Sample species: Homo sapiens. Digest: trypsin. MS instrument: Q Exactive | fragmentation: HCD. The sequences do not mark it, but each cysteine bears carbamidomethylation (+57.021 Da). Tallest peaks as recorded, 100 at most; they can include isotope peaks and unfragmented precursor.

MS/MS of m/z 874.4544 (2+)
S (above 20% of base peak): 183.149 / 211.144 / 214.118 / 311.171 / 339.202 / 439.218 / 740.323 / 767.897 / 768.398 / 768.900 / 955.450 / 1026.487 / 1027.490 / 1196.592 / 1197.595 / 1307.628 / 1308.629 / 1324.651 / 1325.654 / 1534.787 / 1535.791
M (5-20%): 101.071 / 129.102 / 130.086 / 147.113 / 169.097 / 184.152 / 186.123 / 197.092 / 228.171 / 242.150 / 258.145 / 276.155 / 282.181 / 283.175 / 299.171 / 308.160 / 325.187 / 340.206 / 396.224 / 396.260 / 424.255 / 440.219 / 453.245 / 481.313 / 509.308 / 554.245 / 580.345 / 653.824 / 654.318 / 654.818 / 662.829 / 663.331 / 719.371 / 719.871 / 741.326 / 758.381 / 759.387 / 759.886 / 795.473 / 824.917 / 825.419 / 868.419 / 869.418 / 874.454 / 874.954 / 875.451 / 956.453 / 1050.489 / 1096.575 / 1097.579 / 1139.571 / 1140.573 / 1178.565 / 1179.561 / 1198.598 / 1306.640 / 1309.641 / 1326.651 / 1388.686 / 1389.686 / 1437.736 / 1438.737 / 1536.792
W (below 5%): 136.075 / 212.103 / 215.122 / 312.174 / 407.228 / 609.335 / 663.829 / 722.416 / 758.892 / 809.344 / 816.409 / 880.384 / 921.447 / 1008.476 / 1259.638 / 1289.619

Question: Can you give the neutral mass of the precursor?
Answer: (m/z − 1.00728) × 2 = 1746.894 Da.

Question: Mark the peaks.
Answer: 147.113 is y1 +K; 276.155 is y2 +E; 439.218 is y3 +Y; 554.245 is y4 +D; 740.323 is y5 +W; 868.419 is y6 +K; 955.450 is y7 +S; 1026.487 is y8 +A; 1139.571 is y9 +L; 1196.592 is y10 +G; 1324.651 is y11 +Q; 662.829 is y11^2; 1437.736 is y12 +I; 719.371 is y12^2; 1534.787 is y13 +P; 767.897 is y13^2; 824.917 is y14^2 +N; 214.118 is b2 +VN; 311.171 is b3 +P; 424.255 is b4 +I; 609.335 is b6 +QG; 722.416 is b7 +L; 129.102 is y1-H2O; 130.086 is y1-NH3; 258.145 is y2-H2O; 1008.476 is y8-H2O; 1306.640 is y11-H2O; 1307.628 is y11-NH3; 653.824 is y11-H2O^2; 654.318 is y11-NH3^2; 758.892 is y13-H2O^2; 759.387 is y13-NH3^2; 816.409 is y14-NH3^2; 197.092 is b2-NH3; 407.228 is b4-NH3; 186.123 is a2; 283.175 is a3; 396.260 is a4; 874.454 is prec^2; 183.149 is internal-PI-CO; 211.144 is internal-PI; 212.103 is internal-NP; 242.150 is internal-IQ; 299.171 is internal-IQG; 325.187 is internal-NPI; 339.202 is internal-PIQ; 396.224 is internal-PIQG; 453.245 is internal-NPIQ; 509.308 is internal-PIQGL; 580.345 is internal-PIQGLA; 101.071 is Q immonium; 136.075 is Y immonium; 184.152 is internal-PI-CO M+1; 215.122 is b2 M+1; 312.174 is b3 M+1; 340.206 is internal-PIQ M+1; 440.219 is y3 M+1; 654.818 is y11-NH3^2 M+1; 663.331 is y11^2 M+1; 663.829 is y11^2 M+2; 719.871 is y12^2 M+1; 741.326 is y5 M+1; 759.886 is y13-NH3^2 M+1; 768.398 is y13^2 M+1; 768.900 is y13^2 M+2; 825.419 is y14^2 M+1; 869.418 is y6 M+1; 874.954 is prec^2 M+1; 875.451 is prec^2 M+2; 956.453 is y7 M+1; 1027.490 is y8 M+1; 1140.573 is y9 M+1; 1197.595 is y10 M+1; 1198.598 is y10 M+2; 1308.629 is y11-NH3 M+1; 1309.641 is y11-NH3 M+2; 1325.654 is y11 M+1; 1326.651 is y11 M+2; 1438.737 is y12 M+1; 1535.791 is y13 M+1; 1536.792 is y13 M+2

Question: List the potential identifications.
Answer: VNPIQGLASKWDYEK
Posterior probability: 0.99